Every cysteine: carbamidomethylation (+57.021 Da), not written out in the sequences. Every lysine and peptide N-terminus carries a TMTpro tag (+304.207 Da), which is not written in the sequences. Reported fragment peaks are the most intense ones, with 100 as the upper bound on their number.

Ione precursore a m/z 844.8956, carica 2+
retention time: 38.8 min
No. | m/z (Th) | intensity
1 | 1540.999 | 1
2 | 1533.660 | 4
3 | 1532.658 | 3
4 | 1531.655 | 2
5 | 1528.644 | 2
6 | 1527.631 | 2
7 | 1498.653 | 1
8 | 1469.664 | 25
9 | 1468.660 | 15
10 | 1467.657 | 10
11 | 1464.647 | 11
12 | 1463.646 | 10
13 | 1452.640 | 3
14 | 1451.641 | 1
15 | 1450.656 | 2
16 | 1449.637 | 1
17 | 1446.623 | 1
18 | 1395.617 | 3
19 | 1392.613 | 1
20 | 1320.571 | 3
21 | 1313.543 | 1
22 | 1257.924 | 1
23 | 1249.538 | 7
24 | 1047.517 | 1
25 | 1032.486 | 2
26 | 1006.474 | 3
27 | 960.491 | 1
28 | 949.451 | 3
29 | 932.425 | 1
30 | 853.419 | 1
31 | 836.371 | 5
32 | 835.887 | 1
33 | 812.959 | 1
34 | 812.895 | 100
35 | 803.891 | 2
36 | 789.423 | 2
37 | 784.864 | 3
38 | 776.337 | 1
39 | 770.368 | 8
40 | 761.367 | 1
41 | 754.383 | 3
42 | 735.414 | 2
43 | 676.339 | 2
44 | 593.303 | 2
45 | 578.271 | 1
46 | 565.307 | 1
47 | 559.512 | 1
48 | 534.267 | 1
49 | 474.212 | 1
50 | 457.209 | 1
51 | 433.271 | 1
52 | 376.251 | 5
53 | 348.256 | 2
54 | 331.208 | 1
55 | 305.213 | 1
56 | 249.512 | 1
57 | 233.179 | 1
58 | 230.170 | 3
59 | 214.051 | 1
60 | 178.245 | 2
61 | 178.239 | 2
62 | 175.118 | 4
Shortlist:
- AGCM(+15.99)IGNSSCGVR, 90%
PTMs: oxidation on M4
Monoisotopic mass: 1687.7765 Da
Bond coverage: 8 of 12
Protein: Bifunctional UDP-N-acetylglucosamine 2-epimerase/N-acetylmannosamine kinase (GNE, Q9Y223)
Measured neutral mass: 1687.777 Da
Cleavage: one end was not made by the enzyme
Order not shown by the fragments: G6-S8, S9-C10, G11-V12
Matched peaks: precursor-CH4SO++ at 812.895 | y12-CH4SO+ at 1249.538 | b1+ at 376.251 | y8+ at 836.371 | y1+ at 175.118 | y9+ at 949.451 | b7-H2O+ at 1006.474 | a1+ at 348.256 | b5-CH4SO+ at 789.423 | y10-CH4SO+ at 1032.486 | b3+ at 593.303 | b4-CH4SO+ at 676.339 | b7-CH4SO+ at 960.491 | y12+ at 1313.543 | b5+ at 853.419 | a3+ at 565.307 | tag ion at 305.213 | y4-NH3+ at 474.212 | precursor-H2O++ at 835.887 | y9-NH3+ at 932.425 | y5+ at 578.271 | y3+ at 331.208 | b2+ at 433.271 | b8-CH4SO+ at 1047.517

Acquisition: Material from Homo sapiens was analysed. Conditions of this sample: strain: GSC456; material: glioblastoma stem cells; health: glioblastoma; fraction: 04. The sample was digested using trypsin. Which instrument and fragmentation? Orbitrap Fusion Lumos and HCD.